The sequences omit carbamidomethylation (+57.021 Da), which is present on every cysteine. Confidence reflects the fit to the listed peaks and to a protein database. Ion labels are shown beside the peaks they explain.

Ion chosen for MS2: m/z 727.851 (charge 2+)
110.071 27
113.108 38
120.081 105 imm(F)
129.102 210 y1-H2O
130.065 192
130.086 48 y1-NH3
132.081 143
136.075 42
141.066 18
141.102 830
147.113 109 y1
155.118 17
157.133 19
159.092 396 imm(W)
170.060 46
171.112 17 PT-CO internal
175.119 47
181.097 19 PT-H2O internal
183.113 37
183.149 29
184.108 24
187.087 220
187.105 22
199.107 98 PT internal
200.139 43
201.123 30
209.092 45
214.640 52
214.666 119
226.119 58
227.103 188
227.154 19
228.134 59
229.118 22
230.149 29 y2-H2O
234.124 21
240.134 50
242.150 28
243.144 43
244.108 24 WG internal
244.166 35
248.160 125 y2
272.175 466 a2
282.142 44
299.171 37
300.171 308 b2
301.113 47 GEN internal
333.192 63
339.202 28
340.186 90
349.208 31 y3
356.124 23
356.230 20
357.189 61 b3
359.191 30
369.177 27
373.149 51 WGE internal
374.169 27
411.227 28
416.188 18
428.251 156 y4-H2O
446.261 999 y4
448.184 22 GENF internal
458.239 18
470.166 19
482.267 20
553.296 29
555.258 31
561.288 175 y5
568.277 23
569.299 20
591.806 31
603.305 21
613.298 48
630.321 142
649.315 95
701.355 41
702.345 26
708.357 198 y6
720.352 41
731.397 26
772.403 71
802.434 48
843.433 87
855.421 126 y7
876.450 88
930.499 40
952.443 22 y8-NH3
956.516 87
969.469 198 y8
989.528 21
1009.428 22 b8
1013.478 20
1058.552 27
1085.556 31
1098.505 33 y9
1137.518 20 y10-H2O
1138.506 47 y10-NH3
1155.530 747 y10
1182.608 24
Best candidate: LWGENFFDPTTK [99%]
Mods: none
Chemical formula: C69H95N15O20
Theoretical neutral mass: 1453.6878 Da
Explained intensity: 54%
Bond coverage: 10 of 11
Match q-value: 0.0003
Order taken from the database: L1-W2

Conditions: Species of origin: Brachypodium distachyon. Conditions of this sample: material: leaf; health: healthy; extract: co-immunoprecipitation eluate, in-gel trypsin digest. Protein digestion was performed with trypsin. MS/MS acquired on Q Exactive HF. Charge deconvolution was applied to those fragments whose charge was readable.